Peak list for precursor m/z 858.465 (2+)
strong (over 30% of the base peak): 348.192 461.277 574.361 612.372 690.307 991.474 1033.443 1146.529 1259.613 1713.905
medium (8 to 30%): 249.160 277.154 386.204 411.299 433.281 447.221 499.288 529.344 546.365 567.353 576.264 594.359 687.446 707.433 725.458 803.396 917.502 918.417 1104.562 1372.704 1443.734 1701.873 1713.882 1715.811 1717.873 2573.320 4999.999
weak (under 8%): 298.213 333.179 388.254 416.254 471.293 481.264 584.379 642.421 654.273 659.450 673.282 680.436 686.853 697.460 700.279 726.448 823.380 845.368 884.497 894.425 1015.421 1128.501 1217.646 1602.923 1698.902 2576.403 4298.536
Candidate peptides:
  ILSGQLIPAGEFDEVK (fairly confident, 90%)
PTMs: none
Formula: C78H126N18O25
Calculated monoisotopic mass: 1714.9142 Da
Peak identities: 471.293 a5, 499.288 b5, 584.379 a6, 594.359 b6-H2O, 612.372 b6, 697.460 a7, 725.458 b7, 823.380 y7, 894.425 y8, 991.474 y9, 1104.562 y10, 1217.646 y11

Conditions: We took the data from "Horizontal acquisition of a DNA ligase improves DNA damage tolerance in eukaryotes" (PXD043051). This one is from Adineta vaga. Experimental condition: material: whole animal soluble protein extract. Proteins were subjected to digestion with trypsin. Acquisition instrument: timsTOF Pro.